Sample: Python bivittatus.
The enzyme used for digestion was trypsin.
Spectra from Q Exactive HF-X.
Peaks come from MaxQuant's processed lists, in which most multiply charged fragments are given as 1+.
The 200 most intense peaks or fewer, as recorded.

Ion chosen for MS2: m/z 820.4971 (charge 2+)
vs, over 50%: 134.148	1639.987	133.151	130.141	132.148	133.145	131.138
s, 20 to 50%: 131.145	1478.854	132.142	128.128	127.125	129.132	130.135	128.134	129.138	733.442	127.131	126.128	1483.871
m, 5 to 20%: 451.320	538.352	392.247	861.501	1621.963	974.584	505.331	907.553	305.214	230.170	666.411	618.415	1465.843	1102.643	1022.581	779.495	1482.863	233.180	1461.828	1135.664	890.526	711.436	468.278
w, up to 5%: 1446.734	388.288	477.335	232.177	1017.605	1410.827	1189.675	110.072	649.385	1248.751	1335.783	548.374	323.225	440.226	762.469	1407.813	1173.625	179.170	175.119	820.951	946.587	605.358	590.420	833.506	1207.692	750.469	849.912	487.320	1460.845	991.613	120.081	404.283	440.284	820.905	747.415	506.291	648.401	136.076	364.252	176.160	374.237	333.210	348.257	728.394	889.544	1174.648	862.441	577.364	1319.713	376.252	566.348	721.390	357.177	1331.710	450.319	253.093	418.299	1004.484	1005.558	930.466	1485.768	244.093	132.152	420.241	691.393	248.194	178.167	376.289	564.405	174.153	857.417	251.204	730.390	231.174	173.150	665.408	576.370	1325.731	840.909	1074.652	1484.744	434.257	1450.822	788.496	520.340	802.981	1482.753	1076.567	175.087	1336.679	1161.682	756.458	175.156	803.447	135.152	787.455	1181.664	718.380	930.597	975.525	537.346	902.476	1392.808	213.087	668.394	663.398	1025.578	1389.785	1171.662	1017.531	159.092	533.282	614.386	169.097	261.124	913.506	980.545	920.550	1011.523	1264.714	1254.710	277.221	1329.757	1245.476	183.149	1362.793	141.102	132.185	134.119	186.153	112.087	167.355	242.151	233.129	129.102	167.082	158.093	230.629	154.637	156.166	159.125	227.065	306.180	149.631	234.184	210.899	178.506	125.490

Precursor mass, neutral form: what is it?
1638.980 Da; that is (m/z − 1.00728) times 2.

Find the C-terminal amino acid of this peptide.
Lysine, written K.

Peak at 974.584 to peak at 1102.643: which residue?
The distance between the peaks is 128.059, which fits the residue mass of glutamine (Q), 128.059.

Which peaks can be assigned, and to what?
126.128 = reporter, 127.125 = reporter, 127.131 = reporter, 128.128 = reporter, 128.134 = reporter, 129.132 = reporter, 129.138 = reporter, 130.135 = reporter, 130.141 = reporter, 131.138 = reporter, 131.145 = reporter, 132.142 = reporter, 132.148 = reporter, 132.152 = reporter, 133.145 = reporter, 133.151 = reporter, 134.148 = reporter, 135.152 = reporter, 242.151 = QL internal, 244.093 = DQ internal, 305.214 = intact tag, 357.177 = IDQ internal, 364.252 = a1, 392.247 = b1, 451.320 = y1, 477.335 = a2, 487.320 = b2-H2O, 505.331 = b2, 520.340 = y2-H2O, 538.352 = y2, 590.420 = a3, 618.415 = b3, 648.401 = y3-H2O, 649.385 = y3-NH3, 666.411 = y3, 733.442 = b4, 762.469 = y4-NH3, 779.495 = y4, 833.506 = a5, 861.501 = b5, 889.544 = y5-H2O, 890.526 = y5-NH3, 907.553 = y5, 946.587 = a6, 974.584 = b6, 1005.558 = y6-NH3, 1022.581 = y6, 1074.652 = a7, 1102.643 = b7, 1135.664 = y7, 1161.682 = a8, 1171.662 = b8-H2O, 1189.675 = b8, 1248.751 = y8, 1639.987 = parent

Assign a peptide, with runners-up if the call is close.
[TMTpro]-SIIDQLQSK[TMTpro]
Assignment confidence: confident
Close rivals: -

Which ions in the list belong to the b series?
b1, b2, b3, b4, b5, b6, b7 and b8.

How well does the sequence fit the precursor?
Referenced to the computed m/z of 820.4974, the error is -0.3 ppm.

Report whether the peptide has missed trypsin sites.
There are none.